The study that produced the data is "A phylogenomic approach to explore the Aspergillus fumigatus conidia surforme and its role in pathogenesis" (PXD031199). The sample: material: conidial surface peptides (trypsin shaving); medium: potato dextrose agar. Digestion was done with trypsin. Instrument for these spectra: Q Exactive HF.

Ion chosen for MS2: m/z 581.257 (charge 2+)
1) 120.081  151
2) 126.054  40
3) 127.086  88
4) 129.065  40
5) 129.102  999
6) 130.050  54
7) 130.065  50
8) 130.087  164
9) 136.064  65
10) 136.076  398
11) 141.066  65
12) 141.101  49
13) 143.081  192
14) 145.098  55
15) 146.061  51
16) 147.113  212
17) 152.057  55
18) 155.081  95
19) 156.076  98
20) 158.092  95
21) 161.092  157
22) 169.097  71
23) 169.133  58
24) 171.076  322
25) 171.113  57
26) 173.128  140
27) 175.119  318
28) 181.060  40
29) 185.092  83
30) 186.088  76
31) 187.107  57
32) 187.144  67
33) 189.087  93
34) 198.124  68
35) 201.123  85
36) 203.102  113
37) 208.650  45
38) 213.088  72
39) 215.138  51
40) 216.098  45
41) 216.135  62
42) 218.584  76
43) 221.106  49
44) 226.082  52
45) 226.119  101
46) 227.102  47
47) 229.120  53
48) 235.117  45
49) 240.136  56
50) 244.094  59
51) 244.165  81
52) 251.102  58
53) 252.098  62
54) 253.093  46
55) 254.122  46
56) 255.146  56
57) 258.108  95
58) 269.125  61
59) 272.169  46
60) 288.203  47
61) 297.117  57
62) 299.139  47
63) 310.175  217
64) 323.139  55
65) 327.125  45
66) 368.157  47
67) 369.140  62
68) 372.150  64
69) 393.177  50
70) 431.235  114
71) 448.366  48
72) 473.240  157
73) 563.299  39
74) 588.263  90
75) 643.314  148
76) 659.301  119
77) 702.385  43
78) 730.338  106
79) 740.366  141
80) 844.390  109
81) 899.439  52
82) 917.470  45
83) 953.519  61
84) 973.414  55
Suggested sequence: STENAADYYK
Probability: 99%
Lower-ranked matches: n/a
Mods: none
Elemental formula: C50H72N12O20
Matched intensity: 41%
Precursor neutral mass: 1160.499 Da
Peptide ends: one end was not made by the enzyme
Stretches of unproven order: S1-T2
Ions assigned: 129.102 [y1-H2O]; 130.087 [y1-NH3]; 136.076 [imm(Y)]; 147.113 [y1]; 161.092 [a2]; 171.076 [b2-H2O]; 189.087 [b2]; 258.108 [int AAD]; 310.175 [y2]; 372.150 [int NAAD]; 473.240 [y3]; 588.263 [y4]; 659.301 [y5]; 730.338 [y6]; 844.390 [y7]; 973.414 [y8]